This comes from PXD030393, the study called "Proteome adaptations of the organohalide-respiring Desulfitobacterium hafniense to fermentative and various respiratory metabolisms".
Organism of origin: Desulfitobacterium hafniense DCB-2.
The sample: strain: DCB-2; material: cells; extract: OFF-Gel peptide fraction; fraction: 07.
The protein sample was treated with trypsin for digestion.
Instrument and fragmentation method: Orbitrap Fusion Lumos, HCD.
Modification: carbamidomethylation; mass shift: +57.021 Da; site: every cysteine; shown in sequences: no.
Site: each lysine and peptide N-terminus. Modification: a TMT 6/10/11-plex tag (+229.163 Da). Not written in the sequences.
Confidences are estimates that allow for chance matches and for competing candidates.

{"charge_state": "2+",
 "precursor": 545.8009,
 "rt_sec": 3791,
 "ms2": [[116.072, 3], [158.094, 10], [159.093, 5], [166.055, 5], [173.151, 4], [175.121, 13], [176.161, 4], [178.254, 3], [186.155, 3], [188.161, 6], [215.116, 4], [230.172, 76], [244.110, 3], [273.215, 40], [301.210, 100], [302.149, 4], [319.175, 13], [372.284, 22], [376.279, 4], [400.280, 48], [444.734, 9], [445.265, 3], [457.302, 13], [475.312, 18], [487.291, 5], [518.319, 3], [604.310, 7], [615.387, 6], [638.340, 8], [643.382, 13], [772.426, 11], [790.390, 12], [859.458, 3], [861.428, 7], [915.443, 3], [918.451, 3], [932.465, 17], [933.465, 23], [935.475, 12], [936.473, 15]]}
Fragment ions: 158.094 y1-NH3, 159.093 imm. W, 175.121 y1, 215.116 y2-NH3, 230.172 intact tag, 244.110 int. WG, 273.215 a1, 301.210 b1, 302.149 y3-NH3, 319.175 y3, 487.291 b2, 604.310 y6, 615.387 a4, 643.382 b4, 772.426 b5, 790.390 y7, 859.458 b6
Best hit: AWGVESGR
Assignment confidence: 99%
Runners-up: -
Matched intensity: 58% | Bonds covered: 6 of 7 | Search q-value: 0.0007 | Protein's organism: Desulfitobacterium hafniense | Observed mass: 1089.587 Da | Termini: one end was not made by the enzyme | Residues the ladder does not order: G3-V4